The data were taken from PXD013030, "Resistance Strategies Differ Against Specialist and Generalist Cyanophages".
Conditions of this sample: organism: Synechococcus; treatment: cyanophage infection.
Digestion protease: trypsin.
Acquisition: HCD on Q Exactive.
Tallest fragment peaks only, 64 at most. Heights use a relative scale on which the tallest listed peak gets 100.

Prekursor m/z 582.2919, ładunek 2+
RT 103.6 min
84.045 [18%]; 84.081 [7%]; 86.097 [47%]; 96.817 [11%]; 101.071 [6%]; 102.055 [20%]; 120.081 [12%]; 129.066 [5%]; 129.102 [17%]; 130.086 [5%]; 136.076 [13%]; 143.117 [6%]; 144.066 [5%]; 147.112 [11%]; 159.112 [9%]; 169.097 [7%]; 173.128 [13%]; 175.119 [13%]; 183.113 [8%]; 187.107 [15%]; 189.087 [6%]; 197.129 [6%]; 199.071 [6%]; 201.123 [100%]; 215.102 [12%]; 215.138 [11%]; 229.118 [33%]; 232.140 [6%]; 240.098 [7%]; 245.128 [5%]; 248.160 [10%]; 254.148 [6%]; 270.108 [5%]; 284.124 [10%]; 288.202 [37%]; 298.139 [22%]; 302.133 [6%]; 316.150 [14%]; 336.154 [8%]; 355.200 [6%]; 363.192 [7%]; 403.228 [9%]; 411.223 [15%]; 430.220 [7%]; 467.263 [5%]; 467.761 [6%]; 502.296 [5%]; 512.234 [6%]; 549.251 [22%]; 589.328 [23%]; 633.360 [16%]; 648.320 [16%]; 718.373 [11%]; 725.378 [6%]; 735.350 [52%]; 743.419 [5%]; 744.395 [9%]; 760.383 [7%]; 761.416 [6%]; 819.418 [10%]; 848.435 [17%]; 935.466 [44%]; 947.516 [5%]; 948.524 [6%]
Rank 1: DLSLSVGETDK
Conf.: firm
Modified residues: none | Calculated monoisotopic mass: 1162.5717 Da | Precursor mass error: -2.1 ppm | Intensity explained: 56% | Precursor neutral mass: 1162.569 Da | Residues the ladder does not order: D1-L2, G7-D10
Interpreted peaks: {"y1": 147.11, "y5": 549.25, "y6": 648.32, "y7": 735.35, "y8": 848.44, "y9": 935.47, "b2": 229.12, "b3": 316.15, "y1-H2O": 129.10, "y1-NH3": 130.09, "b3-H2O": 298.14, "b4-H2O": 411.22, "a2": 201.12, "int(SV-CO)": 159.11, "int(SV-H2O)": 169.10, "int(SV)": 187.11, "Imm-E-H2O": 84.05, "Imm-K-NH3": 84.08, "Imm-L/I": 86.10, "Imm-E": 102.06}